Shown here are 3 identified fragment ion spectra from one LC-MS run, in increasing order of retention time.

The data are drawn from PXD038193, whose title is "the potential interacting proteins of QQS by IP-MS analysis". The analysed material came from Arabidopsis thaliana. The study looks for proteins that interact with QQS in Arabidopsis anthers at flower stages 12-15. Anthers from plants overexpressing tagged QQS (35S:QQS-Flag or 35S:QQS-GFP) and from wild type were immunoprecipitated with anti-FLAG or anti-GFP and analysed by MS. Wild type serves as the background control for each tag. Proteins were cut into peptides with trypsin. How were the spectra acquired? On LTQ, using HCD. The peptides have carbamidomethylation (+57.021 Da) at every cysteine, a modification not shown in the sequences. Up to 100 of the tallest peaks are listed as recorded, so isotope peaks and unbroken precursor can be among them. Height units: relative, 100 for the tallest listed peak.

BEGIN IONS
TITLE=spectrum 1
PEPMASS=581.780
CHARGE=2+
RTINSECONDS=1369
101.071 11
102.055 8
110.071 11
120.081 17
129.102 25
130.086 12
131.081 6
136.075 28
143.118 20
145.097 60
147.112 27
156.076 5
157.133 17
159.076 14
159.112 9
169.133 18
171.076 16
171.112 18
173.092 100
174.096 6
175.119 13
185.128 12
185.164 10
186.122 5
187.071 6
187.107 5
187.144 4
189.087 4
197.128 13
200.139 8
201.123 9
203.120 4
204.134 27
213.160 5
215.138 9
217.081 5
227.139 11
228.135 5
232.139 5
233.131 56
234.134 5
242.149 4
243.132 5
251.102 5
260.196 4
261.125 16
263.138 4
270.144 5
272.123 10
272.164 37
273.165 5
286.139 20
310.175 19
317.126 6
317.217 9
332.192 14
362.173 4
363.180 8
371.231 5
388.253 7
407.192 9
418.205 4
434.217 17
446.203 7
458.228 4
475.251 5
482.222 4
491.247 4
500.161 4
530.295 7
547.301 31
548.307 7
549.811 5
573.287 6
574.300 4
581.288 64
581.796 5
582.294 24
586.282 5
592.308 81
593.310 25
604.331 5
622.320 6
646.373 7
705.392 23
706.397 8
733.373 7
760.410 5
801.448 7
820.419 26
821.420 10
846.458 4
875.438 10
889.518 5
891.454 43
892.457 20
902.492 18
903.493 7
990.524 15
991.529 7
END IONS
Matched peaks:
175.119	y1
232.139	y2
363.180	y3
434.217	y4
547.301	y5
646.373	y6
760.410	y7
875.438	y8
159.076	b2
500.161	b5-NH3
131.081	a2
102.055	immonium E
548.307	y5 M+1
Peptide call: TGEDNVLAMGR (very likely)
Mods: none; Molecular formula: C46H79N15O18S; Bond coverage: 9 of 10; Neutral mass: 1161.545 Da

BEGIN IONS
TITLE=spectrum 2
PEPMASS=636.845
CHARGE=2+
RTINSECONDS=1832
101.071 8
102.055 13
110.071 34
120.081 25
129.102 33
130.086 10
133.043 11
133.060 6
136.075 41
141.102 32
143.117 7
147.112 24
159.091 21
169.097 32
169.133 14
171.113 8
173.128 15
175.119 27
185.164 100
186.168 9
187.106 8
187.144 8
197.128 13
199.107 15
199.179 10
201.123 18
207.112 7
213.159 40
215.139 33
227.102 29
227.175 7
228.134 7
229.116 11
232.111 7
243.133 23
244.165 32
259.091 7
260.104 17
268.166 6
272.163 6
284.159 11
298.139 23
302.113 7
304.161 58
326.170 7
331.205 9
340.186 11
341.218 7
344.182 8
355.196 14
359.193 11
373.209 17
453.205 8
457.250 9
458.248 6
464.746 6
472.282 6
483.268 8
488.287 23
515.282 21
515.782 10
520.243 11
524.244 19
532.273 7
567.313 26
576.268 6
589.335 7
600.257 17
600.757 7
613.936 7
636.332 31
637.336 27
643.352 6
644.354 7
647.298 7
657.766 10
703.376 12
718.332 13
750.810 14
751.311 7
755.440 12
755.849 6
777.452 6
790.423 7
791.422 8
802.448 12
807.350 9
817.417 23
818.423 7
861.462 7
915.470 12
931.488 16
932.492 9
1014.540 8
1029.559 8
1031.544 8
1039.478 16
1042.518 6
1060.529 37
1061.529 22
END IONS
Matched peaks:
147.112	y1
244.165	y2
488.287	y4
589.335	y5
703.376	y6
802.448	y7
931.488	y8
1060.529	y9
213.159	b2
129.102	y1-H2O
130.086	y1-NH3
1042.518	y9-H2O
185.164	a2
102.055	immonium E
120.081	immonium F
186.168	a2 M+1
932.492	y8 M+1
1061.529	y9 M+1
Peptide call: LVEEVNTPFPK (near certain)
Mods: none; Molecular formula: C59H93N13O18; Bond coverage: 8 of 10; Neutral mass: 1271.675 Da
Apparently also in the isolation window: APELWDCPSHADIDER/3 at m/z 637.62, with b2 169.097, y1 175.119, b3 298.139, y2 304.161, y4 532.273, y5 647.298, y6 718.332, y9 1039.478

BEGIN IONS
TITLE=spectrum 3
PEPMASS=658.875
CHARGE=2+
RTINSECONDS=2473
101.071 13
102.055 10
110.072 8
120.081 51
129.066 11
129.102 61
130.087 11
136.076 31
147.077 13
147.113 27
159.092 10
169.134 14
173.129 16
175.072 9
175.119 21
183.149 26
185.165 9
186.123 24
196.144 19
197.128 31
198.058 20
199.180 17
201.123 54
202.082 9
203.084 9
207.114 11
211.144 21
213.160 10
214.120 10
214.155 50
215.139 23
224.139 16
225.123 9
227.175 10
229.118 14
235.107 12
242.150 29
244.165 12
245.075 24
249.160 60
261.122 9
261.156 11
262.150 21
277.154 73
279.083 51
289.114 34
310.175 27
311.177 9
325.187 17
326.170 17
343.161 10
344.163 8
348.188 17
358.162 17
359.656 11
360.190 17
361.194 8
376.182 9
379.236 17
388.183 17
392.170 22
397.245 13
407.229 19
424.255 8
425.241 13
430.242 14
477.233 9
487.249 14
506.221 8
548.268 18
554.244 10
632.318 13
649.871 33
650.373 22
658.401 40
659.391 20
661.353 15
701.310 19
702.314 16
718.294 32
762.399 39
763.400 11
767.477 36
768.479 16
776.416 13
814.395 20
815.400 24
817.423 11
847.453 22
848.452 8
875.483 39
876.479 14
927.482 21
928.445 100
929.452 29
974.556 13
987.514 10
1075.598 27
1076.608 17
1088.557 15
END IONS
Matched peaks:
147.113	y1
261.156	y2
348.188	y3
477.233	y4
548.268	y5
661.353	y6
762.399	y7
875.483	y8
974.556	y9
1075.598	y10
242.150	b2
129.102	y1-H2O
130.087	y1-NH3
224.139	b2-H2O
225.123	b2-NH3
325.187	b3-H2O
326.170	b3-NH3
424.255	b4-H2O
425.241	b4-NH3
101.071	a1
214.155	a2
649.871	p-H2O 2+
102.055	immonium E
650.373	p-H2O 2+ M+1
763.400	y7 M+1
876.479	y8 M+1
1076.608	y10 M+1
Peptide call: QLTVLTLAESNK (near certain)
Mods: none; Molecular formula: C57H101N15O20; Bond coverage: 10 of 11; Neutral mass: 1315.735 Da
Apparently also in the isolation window: SSNVLLFEDYK/2 at m/z 657.83, with b2 175.072, b3 289.114, y2 310.175, b4 388.183, y4 554.244, y5 701.310, y6 814.395, y7 927.482